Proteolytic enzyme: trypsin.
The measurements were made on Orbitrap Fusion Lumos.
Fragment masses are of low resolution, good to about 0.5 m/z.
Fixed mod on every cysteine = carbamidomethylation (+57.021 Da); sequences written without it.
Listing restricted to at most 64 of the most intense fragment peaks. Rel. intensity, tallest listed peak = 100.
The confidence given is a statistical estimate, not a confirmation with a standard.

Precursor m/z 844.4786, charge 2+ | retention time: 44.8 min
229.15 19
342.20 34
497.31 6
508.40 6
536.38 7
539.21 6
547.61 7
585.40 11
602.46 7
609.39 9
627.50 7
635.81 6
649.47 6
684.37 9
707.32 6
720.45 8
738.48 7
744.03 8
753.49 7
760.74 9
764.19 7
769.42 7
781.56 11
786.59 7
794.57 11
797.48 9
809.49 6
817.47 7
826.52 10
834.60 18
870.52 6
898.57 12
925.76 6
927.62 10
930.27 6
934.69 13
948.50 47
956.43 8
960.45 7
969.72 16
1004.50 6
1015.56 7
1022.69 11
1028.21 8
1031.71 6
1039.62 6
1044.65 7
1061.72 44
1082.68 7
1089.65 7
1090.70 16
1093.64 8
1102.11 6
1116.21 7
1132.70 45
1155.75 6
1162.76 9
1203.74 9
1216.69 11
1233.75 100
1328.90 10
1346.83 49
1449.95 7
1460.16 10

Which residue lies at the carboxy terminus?
The residue is arginine (R).

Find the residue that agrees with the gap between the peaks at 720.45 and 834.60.
A difference of 114.15 is observed; it matches asparagine (N), residue mass 114.04.

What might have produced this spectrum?
NNLLTALNNAIFTLR
Probability correct: 99%
Other possibilities: nothing close

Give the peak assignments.
y4 (536.38); y5 (649.47); y6 (720.45); y7 (834.60); y8 (948.50); y9 (1061.72); y10 (1132.70); y11 (1233.75); y12 (1346.83); b2 (229.15); b3 (342.20); b6 (627.50); b10 (1039.62); y7-NH3 (817.47); y9-NH3 (1044.65); y11-NH3 (1216.69); y12-H2O (1328.90); b5-NH3 (539.21); b6-H2O (609.39); b10-NH3 (1022.69); a8 (826.52)

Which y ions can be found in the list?
y4, y5, y6, y7, y8, y9, y10, y11 and y12.

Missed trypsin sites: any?
No missed sites.